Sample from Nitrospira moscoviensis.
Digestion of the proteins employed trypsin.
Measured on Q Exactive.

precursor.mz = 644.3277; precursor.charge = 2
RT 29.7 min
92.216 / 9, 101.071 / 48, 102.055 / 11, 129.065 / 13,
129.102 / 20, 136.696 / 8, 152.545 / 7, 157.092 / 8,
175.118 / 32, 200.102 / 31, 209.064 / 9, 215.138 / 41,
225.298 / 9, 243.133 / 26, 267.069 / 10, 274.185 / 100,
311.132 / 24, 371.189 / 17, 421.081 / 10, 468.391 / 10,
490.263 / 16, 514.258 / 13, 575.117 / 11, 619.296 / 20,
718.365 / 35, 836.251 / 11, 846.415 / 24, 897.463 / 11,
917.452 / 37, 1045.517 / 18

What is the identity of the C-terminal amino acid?
Arginine (R).

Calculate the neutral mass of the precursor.
1286.641 Da, obtained as 2 × (m/z − 1.00728).

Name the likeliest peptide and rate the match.
1. LEQAQVETDVR (confidence 0.99)

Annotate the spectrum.
175.118 y1, 274.185 y2, 490.263 y4, 619.296 y5, 718.365 y6, 846.415 y7, 917.452 y8, 1045.517 y9, 243.133 b2, 371.189 b3, 514.258 y9-18(2+), 215.138 a2, 200.102 QA internal, 101.071 Imm-Q, 102.055 Imm-E